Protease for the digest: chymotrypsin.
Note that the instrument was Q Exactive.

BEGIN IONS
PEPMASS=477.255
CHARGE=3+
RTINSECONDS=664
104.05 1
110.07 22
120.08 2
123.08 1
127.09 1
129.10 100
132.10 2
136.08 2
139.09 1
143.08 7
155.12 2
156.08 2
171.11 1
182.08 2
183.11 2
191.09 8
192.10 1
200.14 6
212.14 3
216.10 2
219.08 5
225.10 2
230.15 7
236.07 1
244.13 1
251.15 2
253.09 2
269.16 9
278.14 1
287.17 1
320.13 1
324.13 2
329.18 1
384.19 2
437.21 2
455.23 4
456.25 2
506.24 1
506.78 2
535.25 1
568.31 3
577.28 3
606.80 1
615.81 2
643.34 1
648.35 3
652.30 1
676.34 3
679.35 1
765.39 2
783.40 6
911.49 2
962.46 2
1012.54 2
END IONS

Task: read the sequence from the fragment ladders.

The precursor is at m/z 477.255, its charge is 3+, and its neutral mass is 1428.743 Da.

From the C-terminus, the y series, with water plus one proton (19.018) as its origin:
y1 132.10: +113.08 = L/I
y2 269.16: +137.06 = H
y3 384.19: +115.03 = D
y4 455.23: +71.04 = A
y5 568.31: +113.08 = L/I
y7 783.40: +215.09 = maybe N + T, or Q + S; order not shown
y8 911.49: +128.09 = K
y9 1012.54: +101.05 = T
Remaining mass between the last y ion and MH+: 417.21 = an unresolved gap

b ladder, starting at 1.007 for a proton, read from the N-terminus:
b2 200.14: +199.13 = maybe A + K; order not shown
b3 287.17: +87.03 = S

Given the precursor mass, the b ion at 287.17 and the y ion at 1012.54 break bonds that are 131.05 apart: M

That gives [gap 199.13]SMTK[gap 215.09]LADHL; these steps do not settle the rest. L = Leu or Ile.

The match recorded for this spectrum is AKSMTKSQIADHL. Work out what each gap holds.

Gap 199.13 -> AK (199.132)
Gap 215.09 -> SQ (215.091)
Calculated mass 1428.739 Da; observed 1428.743 Da.

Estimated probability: 99%
Fragment annotation: 104.05 = Imm-M, 110.07 = Imm-H, 132.10 = y1, 183.11 = b2-NH3, 200.14 = b2, 251.15 = y2-H2O, 269.16 = y2, 287.17 = b3, 320.13 = int SMT, 324.13 = int ADH, 329.18 = int SQI, 384.19 = y3, 437.21 = y4-H2O, 455.23 = y4, 456.25 = y8++, 506.78 = y9++, 568.31 = y5, 606.80 = y11-H2O++, 615.81 = y11++, 679.35 = y6-NH3, 765.39 = y7-H2O, 783.40 = y7, 911.49 = y8, 1012.54 = y9